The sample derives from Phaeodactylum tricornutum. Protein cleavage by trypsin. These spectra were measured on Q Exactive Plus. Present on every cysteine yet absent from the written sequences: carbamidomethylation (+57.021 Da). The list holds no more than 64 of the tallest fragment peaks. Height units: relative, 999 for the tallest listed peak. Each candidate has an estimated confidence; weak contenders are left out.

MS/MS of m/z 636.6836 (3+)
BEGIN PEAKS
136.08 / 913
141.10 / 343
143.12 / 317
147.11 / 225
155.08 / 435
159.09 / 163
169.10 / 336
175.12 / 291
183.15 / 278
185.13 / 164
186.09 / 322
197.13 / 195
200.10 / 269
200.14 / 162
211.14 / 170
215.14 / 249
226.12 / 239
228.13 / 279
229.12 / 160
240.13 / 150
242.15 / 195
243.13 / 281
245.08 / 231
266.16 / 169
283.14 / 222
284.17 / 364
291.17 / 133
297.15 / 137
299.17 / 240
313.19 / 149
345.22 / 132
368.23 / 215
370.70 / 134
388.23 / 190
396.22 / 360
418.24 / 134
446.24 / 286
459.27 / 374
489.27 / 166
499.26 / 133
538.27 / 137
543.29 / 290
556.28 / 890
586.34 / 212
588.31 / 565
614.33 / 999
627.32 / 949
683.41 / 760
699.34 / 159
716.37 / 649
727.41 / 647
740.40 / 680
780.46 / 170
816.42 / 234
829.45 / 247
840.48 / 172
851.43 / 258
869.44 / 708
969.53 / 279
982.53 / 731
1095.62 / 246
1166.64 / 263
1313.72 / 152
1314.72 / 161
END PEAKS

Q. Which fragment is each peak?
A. 147.11 (y1); 284.17 (y2); 499.26 (y4); 556.28 (y5); 627.32 (y6); 740.40 (y7); 370.70 (y7^2+); 869.44 (y8); 982.53 (y9); 1095.62 (y10); 1166.64 (y11); 1313.72 (y12); 200.10 (b3); 297.15 (b4); 266.16 (y2-18); 538.27 (y5-18); 851.43 (y8-18); 186.09 (internal AGG); 226.12 (internal GAP); 228.13 (internal GGL); 240.13 (internal APA); 242.15 (internal LAG); 283.14 (internal PAGG); 299.17 (internal AGGL); 396.22 (internal PAGGL); 543.29 (internal PAGGLF); 1314.72 (y12 isotope)

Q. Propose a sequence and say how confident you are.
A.
1. AGAPAGGLFAILELAGSQHK (prob. 99%)

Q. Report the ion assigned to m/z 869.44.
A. Ion y8 is the peak at m/z 869.44: the last 8 residues (ELAGSQHK), charge 1+.